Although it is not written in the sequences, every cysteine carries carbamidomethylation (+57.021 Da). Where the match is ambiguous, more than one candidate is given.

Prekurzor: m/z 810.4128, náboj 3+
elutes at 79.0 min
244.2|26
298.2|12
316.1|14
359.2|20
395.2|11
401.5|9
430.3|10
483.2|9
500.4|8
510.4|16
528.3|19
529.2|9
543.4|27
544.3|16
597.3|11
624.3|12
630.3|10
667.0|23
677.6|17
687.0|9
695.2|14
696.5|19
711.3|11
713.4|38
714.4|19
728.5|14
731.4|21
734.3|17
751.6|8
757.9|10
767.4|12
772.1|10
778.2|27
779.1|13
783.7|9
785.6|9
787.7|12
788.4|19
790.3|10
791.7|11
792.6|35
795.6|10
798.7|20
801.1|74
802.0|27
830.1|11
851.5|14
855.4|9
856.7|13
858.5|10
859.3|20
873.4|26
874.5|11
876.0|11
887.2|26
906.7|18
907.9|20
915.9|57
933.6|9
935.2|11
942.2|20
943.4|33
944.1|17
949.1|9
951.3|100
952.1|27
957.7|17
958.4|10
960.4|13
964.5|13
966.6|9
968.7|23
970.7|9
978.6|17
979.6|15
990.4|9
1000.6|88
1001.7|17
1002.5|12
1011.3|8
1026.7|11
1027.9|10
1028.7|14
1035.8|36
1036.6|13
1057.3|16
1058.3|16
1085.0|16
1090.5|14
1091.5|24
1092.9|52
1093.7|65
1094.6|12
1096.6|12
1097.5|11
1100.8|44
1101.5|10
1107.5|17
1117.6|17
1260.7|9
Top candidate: LDSLVAQ(deam)QLQSKN(deam)ECGILADPK [toss-up]; LDSLVAQQLQ(deam)SKN(deam)ECGILADPK [toss-up]
The fragments leave the site open.
Precursor neutral mass: 2428.217 Da
Peak annotations (top candidate):
244.2	y2
298.2	b3-H2O
316.1	b3
359.2	y3
430.3	y4
528.3	b5
543.4	y5
667.0	y12++
713.4	y7
728.5	b7
851.5	y15++
855.4	y8-H2O
873.4	y8
874.5	y8 M+1
915.9	y16++
944.1	b17++
951.3	y17++
1000.6	b18++
1002.5	y9
1035.8	b19++
1093.7	b20++
1100.8	y20++
1117.6	y10

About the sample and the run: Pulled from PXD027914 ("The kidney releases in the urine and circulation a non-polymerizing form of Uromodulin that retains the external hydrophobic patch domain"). organism=Homo sapiens. Proteins were proteolysed with trypsin. The peptide ions were fragmented by CID. Fragment masses are of low resolution, good to about 0.5 m/z.